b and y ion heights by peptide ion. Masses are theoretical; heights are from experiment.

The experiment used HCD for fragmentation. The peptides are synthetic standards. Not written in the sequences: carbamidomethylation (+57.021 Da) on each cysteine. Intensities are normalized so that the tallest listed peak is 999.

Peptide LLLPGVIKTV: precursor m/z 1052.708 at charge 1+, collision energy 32
219.134	10	y2
227.175	230	b2
340.259	120	b3
347.229	230	y3
437.312	10	b4
460.313	130	y4
494.334	70	b5
559.381	20	y5
593.402	549	b6
616.403	20	y6
706.486	180	b7
713.456	999	y7
826.540	170	y8
834.581	30	b8
935.629	220	b9
939.624	20	y9

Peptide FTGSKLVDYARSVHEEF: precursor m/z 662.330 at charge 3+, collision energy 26
166.086	833	y1
249.123	333	b2
295.129	166	y2
521.272	500	b5
561.230	166	y4
569.270	833	y9++
712.880	333	b13++
732.859	166	y12++
781.410	999	b14++
845.931	666	b15++
848.451	333	b8
868.934	666	y15++
910.452	333	b16++

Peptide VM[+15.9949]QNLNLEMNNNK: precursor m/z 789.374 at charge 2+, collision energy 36
147.113	140	y1
247.111	999	b2
261.156	440	y2
375.199	360	y3
489.242	729	y4
620.282	889	y5
749.325	689	y6
862.409	410	y7
976.452	549	y8
1089.536	280	y9
1203.579	180	y10
1331.637	110	y11

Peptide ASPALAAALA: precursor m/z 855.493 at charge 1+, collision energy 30
159.076	90	b2
203.139	140	y2
256.129	410	b3
327.166	430	b4
440.250	619	b5
511.287	969	b6
582.325	999	b7
653.362	679	b8
766.446	130	b9

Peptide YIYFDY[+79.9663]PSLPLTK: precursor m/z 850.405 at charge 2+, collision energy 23
147.113	20	y1
248.160	50	y2
277.155	529	b2
361.245	10	y3
440.218	260	b3
458.297	400	y4
557.265	30	y9++
571.381	20	y5
587.286	40	b4
630.799	160	y10++
702.313	60	b5
712.331	999	y11++
755.466	480	y7
768.873	50	y12++
945.343	100	b6
998.496	180	y8
1113.523	420	y9
1129.428	10	b8
1242.512	80	b9
1260.591	480	y10
1423.655	420	y11